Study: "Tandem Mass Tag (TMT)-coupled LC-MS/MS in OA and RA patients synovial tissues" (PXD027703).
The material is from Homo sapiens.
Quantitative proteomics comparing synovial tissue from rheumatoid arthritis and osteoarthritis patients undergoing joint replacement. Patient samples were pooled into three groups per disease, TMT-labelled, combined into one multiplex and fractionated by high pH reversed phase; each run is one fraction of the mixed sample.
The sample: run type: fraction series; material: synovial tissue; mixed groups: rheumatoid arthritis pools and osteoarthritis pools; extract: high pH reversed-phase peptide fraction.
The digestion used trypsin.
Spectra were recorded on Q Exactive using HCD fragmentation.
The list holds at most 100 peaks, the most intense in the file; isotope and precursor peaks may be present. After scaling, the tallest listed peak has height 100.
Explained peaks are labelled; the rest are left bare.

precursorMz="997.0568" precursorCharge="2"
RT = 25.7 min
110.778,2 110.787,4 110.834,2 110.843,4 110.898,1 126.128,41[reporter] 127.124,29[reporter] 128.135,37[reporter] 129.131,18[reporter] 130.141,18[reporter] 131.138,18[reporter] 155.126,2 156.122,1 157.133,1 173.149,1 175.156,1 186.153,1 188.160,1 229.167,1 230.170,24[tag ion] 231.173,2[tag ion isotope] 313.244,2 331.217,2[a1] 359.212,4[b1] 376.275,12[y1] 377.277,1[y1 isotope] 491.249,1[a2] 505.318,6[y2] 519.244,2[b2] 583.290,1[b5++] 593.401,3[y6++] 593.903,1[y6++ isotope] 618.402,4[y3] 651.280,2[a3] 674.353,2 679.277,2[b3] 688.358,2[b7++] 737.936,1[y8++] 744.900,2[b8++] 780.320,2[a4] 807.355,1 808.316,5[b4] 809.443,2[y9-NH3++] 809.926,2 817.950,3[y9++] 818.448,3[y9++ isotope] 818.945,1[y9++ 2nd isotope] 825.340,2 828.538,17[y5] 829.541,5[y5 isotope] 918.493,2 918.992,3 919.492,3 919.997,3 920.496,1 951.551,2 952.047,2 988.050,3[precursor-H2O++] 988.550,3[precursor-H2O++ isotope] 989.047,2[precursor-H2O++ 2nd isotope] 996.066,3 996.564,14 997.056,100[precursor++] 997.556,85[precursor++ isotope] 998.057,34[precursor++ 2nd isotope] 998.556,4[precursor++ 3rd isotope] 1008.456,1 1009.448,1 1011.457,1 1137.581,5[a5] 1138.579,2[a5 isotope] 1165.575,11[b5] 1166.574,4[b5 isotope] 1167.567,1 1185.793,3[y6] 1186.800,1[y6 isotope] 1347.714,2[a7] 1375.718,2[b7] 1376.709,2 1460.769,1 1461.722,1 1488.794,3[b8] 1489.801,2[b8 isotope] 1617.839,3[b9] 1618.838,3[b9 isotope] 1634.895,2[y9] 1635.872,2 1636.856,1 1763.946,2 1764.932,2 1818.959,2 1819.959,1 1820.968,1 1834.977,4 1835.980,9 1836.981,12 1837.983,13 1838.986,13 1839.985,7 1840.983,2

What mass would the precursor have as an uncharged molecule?
1992.099 Da, obtained as 2 × (m/z − 1.00728).

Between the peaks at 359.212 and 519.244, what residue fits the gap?
gap=160.032; residue=cysteine (C) with carbamidomethylation; residue mass=160.031

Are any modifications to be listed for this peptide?
Affirmative: a TMT 6/10/11-plex tag on the N-terminus, carbamidomethylation on C2, carbamidomethylation on C3, a TMT 6/10/11-plex tag on K5 and a TMT 6/10/11-plex tag on K10.

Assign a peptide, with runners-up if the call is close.
[+229.1629]-EC[+57.0215]C[+57.0215]EK[+229.1629]PLLEK[+229.1629], probability 99%

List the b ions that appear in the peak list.
b1, b2, b3, b4, b5, b7, b8 and b9.

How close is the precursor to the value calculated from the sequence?
Calculated m/z: 997.0569; error: -0.1 ppm.

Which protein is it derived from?
Albumin (ALB, P02768), residues 301 to 310.

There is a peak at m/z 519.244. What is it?
Ion b2 is the peak at m/z 519.244: the first 2 residues (EC), charge 1+.